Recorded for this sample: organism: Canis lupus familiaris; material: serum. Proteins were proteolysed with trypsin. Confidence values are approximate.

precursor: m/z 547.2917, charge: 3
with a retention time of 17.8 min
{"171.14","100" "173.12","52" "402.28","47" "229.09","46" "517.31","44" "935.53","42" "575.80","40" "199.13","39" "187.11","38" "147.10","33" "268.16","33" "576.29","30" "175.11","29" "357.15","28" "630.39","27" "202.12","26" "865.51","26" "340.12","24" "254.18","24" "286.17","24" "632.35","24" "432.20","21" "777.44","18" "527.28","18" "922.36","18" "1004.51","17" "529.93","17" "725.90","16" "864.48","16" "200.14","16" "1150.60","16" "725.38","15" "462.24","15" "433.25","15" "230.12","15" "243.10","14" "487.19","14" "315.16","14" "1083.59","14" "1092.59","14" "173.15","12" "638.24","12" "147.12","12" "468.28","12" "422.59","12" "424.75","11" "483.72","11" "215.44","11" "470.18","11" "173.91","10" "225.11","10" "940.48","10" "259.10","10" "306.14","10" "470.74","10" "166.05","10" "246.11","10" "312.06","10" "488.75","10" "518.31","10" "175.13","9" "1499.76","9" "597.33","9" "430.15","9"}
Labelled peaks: 402.28 -> y3 +KVR; 517.31 -> y4 +D; 630.39 -> y5 +I; 864.48 -> y7 +SF; 935.53 -> y8 +A; 597.33 -> y10-NH3^2+
Suggested sequence: SLNDQFASFIDKVR
Assignment confidence: moderate
Not ruled out: SLNNQFASFIDKVR via the M+1 peak (very low)
Precursor neutral mass: 1638.853 Da